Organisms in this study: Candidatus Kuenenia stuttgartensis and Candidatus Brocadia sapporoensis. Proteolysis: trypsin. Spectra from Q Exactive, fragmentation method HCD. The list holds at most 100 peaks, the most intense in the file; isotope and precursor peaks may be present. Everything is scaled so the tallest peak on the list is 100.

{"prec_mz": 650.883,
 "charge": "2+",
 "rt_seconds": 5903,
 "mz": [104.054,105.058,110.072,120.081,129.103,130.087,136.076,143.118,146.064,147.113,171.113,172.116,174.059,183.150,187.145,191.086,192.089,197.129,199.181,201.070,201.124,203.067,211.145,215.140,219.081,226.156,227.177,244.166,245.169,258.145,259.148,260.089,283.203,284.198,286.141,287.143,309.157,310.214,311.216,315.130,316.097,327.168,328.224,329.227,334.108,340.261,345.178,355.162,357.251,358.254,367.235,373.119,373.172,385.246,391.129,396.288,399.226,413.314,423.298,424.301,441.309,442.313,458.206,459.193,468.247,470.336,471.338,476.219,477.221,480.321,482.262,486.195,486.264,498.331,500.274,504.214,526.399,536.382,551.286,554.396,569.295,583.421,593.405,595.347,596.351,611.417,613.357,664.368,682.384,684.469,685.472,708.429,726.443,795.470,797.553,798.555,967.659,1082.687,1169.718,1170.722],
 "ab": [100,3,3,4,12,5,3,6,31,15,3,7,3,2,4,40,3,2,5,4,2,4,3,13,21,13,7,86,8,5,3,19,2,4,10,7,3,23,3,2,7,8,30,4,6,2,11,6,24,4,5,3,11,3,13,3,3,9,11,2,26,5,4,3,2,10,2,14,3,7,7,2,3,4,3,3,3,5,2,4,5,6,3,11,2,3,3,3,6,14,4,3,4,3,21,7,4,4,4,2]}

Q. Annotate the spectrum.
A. 104.054 Imm-M | 105.058 Imm-M M+1 | 129.103 y1-H2O+ | 130.087 y1-NH3+ | 143.118 int(GI-CO) | 147.113 y1+ | 171.113 int(GI) | 183.150 int(LP-CO) | 187.145 int(LT-CO) | 191.086 a2+ | 192.089 a2+ M+1 | 197.129 int(LT-H2O) | 199.181 int(IL-CO) | 201.070 b2-H2O+ | 203.067 int(SD) | 211.145 int(LP) | 215.140 int(LT) | 219.081 b2+ | 226.156 y2-H2O+ | 227.177 int(IL) | 244.166 y2+ | 245.169 y2+ M+1 | 260.089 int(SDG) | 284.198 int(GIL) | 286.141 int(DGI) | 310.214 int(ILT-H2O) | 311.216 int(ILT-H2O) M+1 | 316.097 b3-H2O+ | 328.224 int(ILT) | 329.227 int(ILT) M+1 | 334.108 b3+ | 340.261 int(IIL) | 357.251 y3+ | 358.254 y3+ M+1 | 373.119 b4-H2O+ | 373.172 int(SDGI) | 385.246 int(GILT) | 391.129 b4+ | 399.226 int(DGIL) | 441.309 int(ILTI) | 442.313 int(ILTI) M+1 | 470.336 y4+ | 471.338 y4+ M+1 | 476.219 a5+ | 477.221 a5+ M+1 | 504.214 b5+ | 583.421 y5+ | 684.469 y6+ | 685.472 y6+ M+1 | 797.553 y7+ | 798.555 y7+ M+1 | 967.659 y9+ | 1082.687 y10+ | 1169.718 y11+ | 1170.722 y11+ M+1

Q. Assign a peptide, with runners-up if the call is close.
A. MSDGILTIILPK
Confidence: very strong, 99%